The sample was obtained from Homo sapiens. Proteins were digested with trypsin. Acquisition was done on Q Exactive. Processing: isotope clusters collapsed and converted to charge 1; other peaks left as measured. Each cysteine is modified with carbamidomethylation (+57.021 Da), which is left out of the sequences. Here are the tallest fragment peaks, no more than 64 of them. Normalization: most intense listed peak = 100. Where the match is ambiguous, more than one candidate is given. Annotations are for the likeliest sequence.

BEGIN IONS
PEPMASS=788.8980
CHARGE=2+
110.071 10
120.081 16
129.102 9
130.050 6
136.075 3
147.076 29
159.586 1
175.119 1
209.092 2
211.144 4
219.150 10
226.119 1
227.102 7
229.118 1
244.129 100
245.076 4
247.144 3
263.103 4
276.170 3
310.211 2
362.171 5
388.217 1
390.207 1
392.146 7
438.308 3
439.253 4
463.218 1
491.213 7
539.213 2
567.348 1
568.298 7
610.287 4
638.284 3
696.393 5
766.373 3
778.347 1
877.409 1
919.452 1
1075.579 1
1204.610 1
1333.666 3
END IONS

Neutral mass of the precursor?
It is 1575.781 Da, since (m/z − 1.00728) × 2 gives that value.

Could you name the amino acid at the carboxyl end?
That is glutamine (Q).

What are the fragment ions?
  244.129 y2
  147.076 y1
  120.081 Imm-F
  219.150 a2
  392.146 FDE internal
  568.298 PLVEE internal
  491.213 b4
  227.102 y2-NH3
  130.050 y1-NH3
  362.171 b3
  211.144 PL internal
  263.103 FD internal
  439.253 PLVE internal
  245.076 DE internal
  610.287 a5
  1333.666 b11
  638.284 b5
  766.373 b6
  276.170 FK internal
  247.144 b2
  438.308 KPLV internal
  310.211 PLV internal
  539.213 FDEF internal
  226.119 y2-H2O
  1075.579 b9
  463.218 a4
  229.118 VE internal

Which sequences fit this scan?
VFDEFKPLVEEPQ [0.99]

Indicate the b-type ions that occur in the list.
b2, b3, b4, b5, b6, b9 and b11.

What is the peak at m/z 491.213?
m/z 491.213 = b4; the first 4 residues (VFDE), charge 1+.